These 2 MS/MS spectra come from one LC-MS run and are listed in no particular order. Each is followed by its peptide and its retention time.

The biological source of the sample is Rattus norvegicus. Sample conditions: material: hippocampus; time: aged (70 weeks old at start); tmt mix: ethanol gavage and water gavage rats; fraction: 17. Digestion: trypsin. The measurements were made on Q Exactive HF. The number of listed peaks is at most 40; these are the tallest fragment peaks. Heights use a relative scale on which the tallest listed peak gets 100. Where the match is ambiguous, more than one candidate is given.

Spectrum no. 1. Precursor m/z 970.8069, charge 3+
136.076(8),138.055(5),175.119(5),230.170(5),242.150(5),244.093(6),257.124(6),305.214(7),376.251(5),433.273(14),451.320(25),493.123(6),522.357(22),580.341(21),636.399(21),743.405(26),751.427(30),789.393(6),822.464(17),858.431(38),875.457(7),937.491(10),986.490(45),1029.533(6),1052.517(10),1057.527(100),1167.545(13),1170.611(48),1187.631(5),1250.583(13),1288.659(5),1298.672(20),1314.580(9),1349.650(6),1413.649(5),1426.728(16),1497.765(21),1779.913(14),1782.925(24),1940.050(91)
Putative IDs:
1. (+304.21)-QFYDQALQQAVM(+15.99)DDDAN(+0.98)NAK(+304.21) - 98%
Marked peaks: {"1057.527": "b6", "1170.611": "b7", "986.490": "b5", "858.431": "b4", "751.427": "y4", "743.405": "b3", "451.320": "y1", "522.357": "y2", "1497.765": "b10", "636.399": "y3", "580.341": "b2", "1298.672": "b8", "822.464": "y5", "1426.728": "b9", "433.273": "b1", "1167.545": "y8", "1250.583": "y9-CH4SO", "937.491": "y6", "1052.517": "y7", "1314.580": "y9", "136.076": "Imm-Y", "305.214": "cleaved tag", "1349.650": "y10-CH4SO", "257.124": "internal-QQ", "244.093": "internal-DQ", "1029.533": "a6", "493.123": "internal-M(+15.99)DDD", "1413.649": "y10", "242.150": "internal-LQ"}
Retention time: 75.7 min

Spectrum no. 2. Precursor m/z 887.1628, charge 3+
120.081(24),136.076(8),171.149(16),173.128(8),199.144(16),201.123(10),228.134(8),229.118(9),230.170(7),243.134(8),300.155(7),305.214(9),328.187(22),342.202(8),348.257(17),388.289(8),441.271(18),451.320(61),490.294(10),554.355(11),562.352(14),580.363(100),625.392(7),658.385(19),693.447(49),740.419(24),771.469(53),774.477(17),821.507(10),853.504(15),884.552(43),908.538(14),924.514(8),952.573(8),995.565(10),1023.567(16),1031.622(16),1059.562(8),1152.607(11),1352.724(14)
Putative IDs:
1. VVELLADIVQNISLEDSQIEK(+304.21) - 99%
Marked peaks: {"580.363": "y2", "451.320": "y1", "693.447": "y3", "740.419": "b7", "328.187": "b3", "441.271": "b4", "199.144": "b2", "1023.567": "y6", "171.149": "a2", "853.504": "b8", "1352.724": "y9", "562.352": "y2-H2O", "908.538": "y5", "1152.607": "y7", "554.355": "b5", "201.123": "internal-IS", "821.507": "y4", "305.214": "cleaved tag", "229.118": "internal-VE", "173.128": "internal-IS-CO", "243.134": "internal-EL", "342.202": "internal-VEL", "952.573": "b9", "228.134": "internal-VQ", "625.392": "b6", "300.155": "internal-LAD"}
Retention time: 104.3 min